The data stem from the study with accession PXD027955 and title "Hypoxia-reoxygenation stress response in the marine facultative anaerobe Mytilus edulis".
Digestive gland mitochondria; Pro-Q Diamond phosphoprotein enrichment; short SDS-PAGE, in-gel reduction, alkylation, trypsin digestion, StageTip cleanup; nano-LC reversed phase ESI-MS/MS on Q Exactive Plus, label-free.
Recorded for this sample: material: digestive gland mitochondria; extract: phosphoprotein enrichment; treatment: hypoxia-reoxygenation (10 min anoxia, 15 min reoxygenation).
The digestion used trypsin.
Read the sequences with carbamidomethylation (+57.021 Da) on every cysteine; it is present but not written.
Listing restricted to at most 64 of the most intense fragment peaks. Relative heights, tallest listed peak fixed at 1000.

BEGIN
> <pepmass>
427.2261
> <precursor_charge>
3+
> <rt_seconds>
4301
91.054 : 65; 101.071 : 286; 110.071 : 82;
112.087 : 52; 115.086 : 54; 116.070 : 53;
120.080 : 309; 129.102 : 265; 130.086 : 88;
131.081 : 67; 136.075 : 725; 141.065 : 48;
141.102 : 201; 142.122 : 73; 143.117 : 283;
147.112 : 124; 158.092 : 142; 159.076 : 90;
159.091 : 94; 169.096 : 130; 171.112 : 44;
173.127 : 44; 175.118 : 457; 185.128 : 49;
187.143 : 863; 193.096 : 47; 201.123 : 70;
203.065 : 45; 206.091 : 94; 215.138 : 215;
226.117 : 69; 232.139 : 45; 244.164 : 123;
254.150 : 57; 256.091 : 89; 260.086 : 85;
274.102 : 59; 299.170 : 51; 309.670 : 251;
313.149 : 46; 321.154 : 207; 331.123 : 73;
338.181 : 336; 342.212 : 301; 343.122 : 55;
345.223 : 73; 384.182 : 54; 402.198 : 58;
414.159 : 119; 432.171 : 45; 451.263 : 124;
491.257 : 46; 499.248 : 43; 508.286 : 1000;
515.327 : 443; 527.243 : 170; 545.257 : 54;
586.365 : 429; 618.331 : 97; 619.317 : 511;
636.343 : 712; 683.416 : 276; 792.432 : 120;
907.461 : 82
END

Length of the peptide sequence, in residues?
Number of residues: 12.

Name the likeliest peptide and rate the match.
TIASDGVQGLYR
Certainty: near certain, 99%

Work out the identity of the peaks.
{"imm. Q": 101.07, "imm. R-NH3": 112.09, "int AS-CO": 131.08, "imm. Y": 136.08, "int AS-H2O": 141.07, "int GL-CO": 143.12, "y1-NH3": 158.09, "int AS": 159.08, "int GL": 171.11, "y1": 175.12, "int IA": 185.13, "a2": 187.14, "int SD": 203.07, "b2": 215.14, "int ASD-H2O": 256.09, "int SDG": 260.09, "int ASD": 274.10, "int QGL": 299.17, "y2-NH3": 321.15, "int ASDG": 331.12, "y2": 338.18, "y3": 451.26, "y4-NH3": 491.26, "y4": 508.29, "b6-H2O": 527.24, "b6": 545.26, "y5-NH3": 619.32, "y5": 636.34, "y7": 792.43, "y8": 907.46}

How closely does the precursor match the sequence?
Using the theoretical m/z of 427.2262, one obtains an error of -0.3 ppm.

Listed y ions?
y1, y2, y3, y4, y5, y7 and y8.